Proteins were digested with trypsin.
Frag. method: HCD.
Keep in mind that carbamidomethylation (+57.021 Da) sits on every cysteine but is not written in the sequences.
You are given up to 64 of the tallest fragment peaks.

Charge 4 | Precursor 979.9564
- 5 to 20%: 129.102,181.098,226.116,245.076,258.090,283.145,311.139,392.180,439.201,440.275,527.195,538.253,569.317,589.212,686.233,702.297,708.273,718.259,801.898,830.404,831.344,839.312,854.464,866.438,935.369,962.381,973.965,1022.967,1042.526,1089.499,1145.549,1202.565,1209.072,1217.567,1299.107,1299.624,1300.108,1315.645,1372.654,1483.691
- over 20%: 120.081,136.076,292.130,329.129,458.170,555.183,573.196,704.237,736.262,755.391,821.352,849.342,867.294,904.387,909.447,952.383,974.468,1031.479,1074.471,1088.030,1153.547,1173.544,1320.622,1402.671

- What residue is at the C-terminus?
  It is lysine (K).

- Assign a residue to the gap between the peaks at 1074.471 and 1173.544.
  Difference 99.073, in line with valine (V) (residue mass 99.068).

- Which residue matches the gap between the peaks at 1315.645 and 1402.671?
  The residue mass of serine (S) is 87.032, which matches the gap of 87.026.

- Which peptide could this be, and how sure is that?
  1. VKDMENLEDVFYQMIDESQSLSLCGMVWEHRK	0.99

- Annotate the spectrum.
  120.081 is immonium F, 129.102 is y1-H2O, 136.076 is immonium Y, 245.076 is int(ED), 283.145 is int(FY-CO), 292.130 is int(YQ), 311.139 is int(FY), 439.201 is int(FYQ), 440.275 is y3, 569.317 is y4, 755.391 is y5, 801.898 is y13^2, 830.404 is b7, 854.464 is y6, 909.447 is y15^2, 973.965 is y16^2, 974.468 is y16^2 isotope, 1022.967 is y17-NH3^2, 1031.479 is y17^2, 1042.526 is y8, 1074.471 is b9, 1088.030 is y18^2, 1145.549 is a10, 1153.547 is y19^2, 1173.544 is b10, 1202.565 is y9, 1209.072 is y20-NH3^2, 1217.567 is y20^2, 1299.107 is y21^2, 1315.645 is y10, 1320.622 is b11, 1372.654 is y22^2, 1402.671 is y11, 1483.691 is b12